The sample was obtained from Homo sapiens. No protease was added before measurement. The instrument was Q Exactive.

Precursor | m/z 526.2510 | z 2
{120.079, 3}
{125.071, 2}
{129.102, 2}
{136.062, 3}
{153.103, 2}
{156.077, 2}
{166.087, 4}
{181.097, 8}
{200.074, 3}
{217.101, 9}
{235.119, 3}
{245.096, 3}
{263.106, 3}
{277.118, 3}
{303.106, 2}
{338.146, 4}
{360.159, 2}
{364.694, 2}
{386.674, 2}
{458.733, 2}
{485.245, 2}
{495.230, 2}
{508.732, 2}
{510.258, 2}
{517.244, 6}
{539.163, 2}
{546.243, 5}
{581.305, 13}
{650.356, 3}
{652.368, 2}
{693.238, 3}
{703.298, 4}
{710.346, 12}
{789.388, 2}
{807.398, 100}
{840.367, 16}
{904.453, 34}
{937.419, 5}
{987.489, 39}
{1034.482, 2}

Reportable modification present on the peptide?
Yes, this peptide carries oxidation on M1.

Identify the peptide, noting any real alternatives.
M(ox)PPEARTSF [very strong, 99%]

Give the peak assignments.
807.398 = y7+, 904.453 = y8+, 581.305 = y5+, 710.346 = y6+, 217.101 = a2+, 181.097 = b2-CH4SO+, 517.244 = precursor-H2O++, 166.087 = y1+, 120.079 = immonium F, 245.096 = b2+, 789.388 = y7-H2O+

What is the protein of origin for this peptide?
YY1-associated protein 1 (YY1AP1, Q9H869), residues 532 to 540.

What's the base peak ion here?
m/z 807.398 is due to y7+, that is, the last 7 residues (PEARTSF), charge 1+.